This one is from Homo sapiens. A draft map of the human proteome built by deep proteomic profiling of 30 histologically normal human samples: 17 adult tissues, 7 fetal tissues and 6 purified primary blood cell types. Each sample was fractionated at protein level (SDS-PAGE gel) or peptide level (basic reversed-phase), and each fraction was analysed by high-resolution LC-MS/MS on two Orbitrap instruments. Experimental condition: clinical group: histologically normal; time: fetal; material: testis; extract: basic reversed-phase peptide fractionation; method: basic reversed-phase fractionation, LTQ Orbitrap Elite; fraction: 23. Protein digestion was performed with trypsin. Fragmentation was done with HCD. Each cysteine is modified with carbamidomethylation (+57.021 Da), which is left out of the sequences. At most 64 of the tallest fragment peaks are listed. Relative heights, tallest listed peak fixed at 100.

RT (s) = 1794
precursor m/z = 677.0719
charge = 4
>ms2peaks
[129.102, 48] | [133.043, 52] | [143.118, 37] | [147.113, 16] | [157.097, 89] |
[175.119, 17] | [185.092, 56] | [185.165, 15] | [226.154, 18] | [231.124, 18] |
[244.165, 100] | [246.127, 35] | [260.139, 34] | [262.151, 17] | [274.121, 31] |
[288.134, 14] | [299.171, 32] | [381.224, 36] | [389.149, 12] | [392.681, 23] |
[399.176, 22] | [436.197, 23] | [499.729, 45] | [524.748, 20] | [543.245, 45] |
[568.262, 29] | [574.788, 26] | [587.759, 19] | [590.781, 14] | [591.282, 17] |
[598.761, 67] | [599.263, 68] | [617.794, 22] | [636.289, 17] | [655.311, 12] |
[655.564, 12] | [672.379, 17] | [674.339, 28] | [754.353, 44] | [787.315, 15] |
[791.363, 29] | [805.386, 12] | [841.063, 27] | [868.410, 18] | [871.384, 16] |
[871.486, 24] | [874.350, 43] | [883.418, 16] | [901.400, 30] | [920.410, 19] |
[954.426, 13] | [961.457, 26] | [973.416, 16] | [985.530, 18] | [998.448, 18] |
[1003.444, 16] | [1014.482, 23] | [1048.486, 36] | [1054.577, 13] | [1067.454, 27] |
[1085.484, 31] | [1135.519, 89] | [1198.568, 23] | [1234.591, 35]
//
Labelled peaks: y_1 = 147.11, y_2 = 244.17, y_3 = 381.22, y_5 = 672.38, y_7 = 961.46, y_8 = 1048.49, y_8 2+ = 524.75, y_9 = 1135.52, y_9 2+ = 568.26, y_10 = 1234.59, y_10 2+ = 617.79, y_11 2+ = 674.34, y_12 2+ = 754.35, y_14 2+ = 868.41, y_21 3+ = 841.06, y_22 4+ = 655.31, b_2 = 185.09, b_8 = 871.38, b_8 2+ = 436.20, b_10 = 1085.48, b_10 2+ = 543.25, b_11 = 1198.57, y_1-H2O = 129.10, y_2-H2O = 226.15, b_11-H2O 2+ = 590.78, a_2 = 157.10, int(LC-CO) = 246.13, int(LC) = 274.12, int(DLC) = 389.15, imm. C(cam) = 133.04, b_11-H2O 2+ isotope = 591.28, y_22 4+ isotope = 655.56
Peptide call: SPSEARQDVDLCLVSSCEYKHPK
Certainty: firm, 99%
Could also be: none
Precursor mass error: -0.0 ppm; Intensity explained: 57%; Backbone bonds with an ion: 15 of 22; Protein match: Microtubule-associated protein 1B (MAP1B, P46821); Position in protein: 2072-2094; Organism: Homo sapiens; Precursor neutral mass: 2704.258 Da; Residues the ladder does not order: S3-D8, C17-E18, Y19-K20